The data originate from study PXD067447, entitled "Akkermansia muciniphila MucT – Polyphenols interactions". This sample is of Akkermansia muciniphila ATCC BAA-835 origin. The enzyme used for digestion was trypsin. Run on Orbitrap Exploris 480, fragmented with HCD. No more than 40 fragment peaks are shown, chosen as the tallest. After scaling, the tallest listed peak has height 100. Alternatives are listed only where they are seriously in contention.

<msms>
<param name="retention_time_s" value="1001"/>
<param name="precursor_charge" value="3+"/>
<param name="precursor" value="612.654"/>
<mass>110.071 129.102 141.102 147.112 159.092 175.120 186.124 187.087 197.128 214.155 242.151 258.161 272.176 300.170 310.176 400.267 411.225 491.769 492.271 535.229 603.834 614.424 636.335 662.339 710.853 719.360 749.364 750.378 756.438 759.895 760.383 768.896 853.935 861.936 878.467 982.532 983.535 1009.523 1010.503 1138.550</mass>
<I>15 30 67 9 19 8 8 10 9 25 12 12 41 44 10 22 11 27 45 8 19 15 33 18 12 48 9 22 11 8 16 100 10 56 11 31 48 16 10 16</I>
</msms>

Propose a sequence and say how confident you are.
IWVNGKEMKNPQTYK
Confidence: firm
Lower-ranked matches: nothing close

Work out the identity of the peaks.
129.102 -> y1-H2O, 147.112 -> y1, 159.092 -> imm W, 186.124 -> internal GK, 272.176 -> a2, 300.170 -> b2, 310.176 -> y2, 411.225 -> y3, 636.335 -> y5, 662.339 -> y11++, 710.853 -> y12-NH3++, 719.360 -> y12++, 750.378 -> y6, 759.895 -> y13-H2O++, 760.383 -> y13-NH3++, 768.896 -> y13++, 861.936 -> y14++, 878.467 -> y7, 1138.550 -> y9

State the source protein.
beta-N-acetylhexosaminidase (Amuc_1924, B2UNM1), residues 557 to 571.